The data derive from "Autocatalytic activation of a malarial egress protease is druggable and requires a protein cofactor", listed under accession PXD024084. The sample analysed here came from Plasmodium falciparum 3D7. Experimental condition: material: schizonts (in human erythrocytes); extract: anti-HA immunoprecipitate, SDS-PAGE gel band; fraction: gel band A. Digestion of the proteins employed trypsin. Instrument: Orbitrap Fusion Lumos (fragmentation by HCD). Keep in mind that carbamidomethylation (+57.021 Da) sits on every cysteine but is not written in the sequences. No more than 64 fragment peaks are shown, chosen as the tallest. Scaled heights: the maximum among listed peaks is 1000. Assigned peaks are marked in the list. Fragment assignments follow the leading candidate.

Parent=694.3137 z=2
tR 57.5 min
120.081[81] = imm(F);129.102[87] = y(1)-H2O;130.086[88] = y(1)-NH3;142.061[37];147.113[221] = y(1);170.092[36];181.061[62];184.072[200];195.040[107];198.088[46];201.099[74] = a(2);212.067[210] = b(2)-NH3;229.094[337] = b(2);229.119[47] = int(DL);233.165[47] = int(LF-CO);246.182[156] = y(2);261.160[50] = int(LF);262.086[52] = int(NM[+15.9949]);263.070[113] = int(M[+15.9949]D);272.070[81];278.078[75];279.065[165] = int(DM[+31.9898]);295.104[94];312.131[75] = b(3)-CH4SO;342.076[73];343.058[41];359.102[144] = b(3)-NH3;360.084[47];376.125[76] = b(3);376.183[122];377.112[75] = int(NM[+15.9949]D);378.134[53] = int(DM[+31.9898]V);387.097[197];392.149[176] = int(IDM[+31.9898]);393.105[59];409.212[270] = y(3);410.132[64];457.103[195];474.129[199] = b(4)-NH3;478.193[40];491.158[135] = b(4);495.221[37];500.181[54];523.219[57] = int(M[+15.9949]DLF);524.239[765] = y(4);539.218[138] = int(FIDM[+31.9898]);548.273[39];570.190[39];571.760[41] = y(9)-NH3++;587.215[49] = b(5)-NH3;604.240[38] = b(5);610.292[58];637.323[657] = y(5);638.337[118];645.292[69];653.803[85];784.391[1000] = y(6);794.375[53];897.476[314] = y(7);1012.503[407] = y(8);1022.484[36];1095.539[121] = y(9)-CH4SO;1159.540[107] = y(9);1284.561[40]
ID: NNM[+15.9949]DLFIDM[+31.9898]VK
ID confidence: fairly high
Mods: oxidation on M3 and dioxidation on M9
Molecular formula: C58H94N14O21S2
Mass error: -2.2 ppm
Cleavages seen: 9 of 10
Protein's organism: Plasmodium falciparum
Stretches of unproven order: none